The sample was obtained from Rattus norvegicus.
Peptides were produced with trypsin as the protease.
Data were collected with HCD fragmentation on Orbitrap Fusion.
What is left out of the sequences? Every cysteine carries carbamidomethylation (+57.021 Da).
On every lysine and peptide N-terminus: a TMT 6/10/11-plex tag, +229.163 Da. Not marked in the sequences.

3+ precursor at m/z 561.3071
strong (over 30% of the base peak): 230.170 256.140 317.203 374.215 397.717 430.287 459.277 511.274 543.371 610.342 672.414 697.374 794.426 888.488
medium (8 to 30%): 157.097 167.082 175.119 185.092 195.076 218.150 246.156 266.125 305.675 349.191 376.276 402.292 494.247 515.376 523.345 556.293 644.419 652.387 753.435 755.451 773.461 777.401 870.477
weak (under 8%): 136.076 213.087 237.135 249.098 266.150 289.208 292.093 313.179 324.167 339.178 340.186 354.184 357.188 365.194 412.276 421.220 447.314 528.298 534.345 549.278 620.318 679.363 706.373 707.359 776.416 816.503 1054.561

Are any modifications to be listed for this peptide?
The answer is no.

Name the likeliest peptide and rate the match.
SILETDPSVHQAR
Posterior probability: 99%

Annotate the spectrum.
ion	m/z
int(PS-CO)	157.097
int(PS-H2O)	167.082
y1	175.119
int(PS)	185.092
int(DP)	213.087
whole tag	230.170
int(VH)	237.135
y2	246.156
y4(2+)	256.140
int(HQ)	266.125
a1	289.208
y5(2+)	305.675
b1	317.203
int(SVH)	324.167
y6-H2O(2+)	340.186
y6(2+)	349.191
y3-NH3	357.188
int(VHQ)	365.194
y3	374.215
y7(2+)	397.717
a2	402.292
b2-H2O	412.276
int(PSVH)	421.220
b2	430.287
y4-NH3	494.247
y4	511.274
a3	515.376
b3	543.371
int(PSVHQ)	549.278
y5	610.342
int(PSVHQA)	620.318
a4	644.419
b4	672.414
y6-H2O	679.363
y6	697.374
b5-H2O	755.451
b5	773.461
y7-H2O	776.416
y7-NH3	777.401
y7	794.426
b6-H2O	870.477
b6	888.488
b8-H2O	1054.561

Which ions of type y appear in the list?
y1, y2, y3, y4, y5, y6 and y7.

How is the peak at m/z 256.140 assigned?
The peak at m/z 256.140 is y4(2+): the last 4 residues (HQAR), charge 2+.

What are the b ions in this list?
b1, b2, b3, b4, b5 and b6.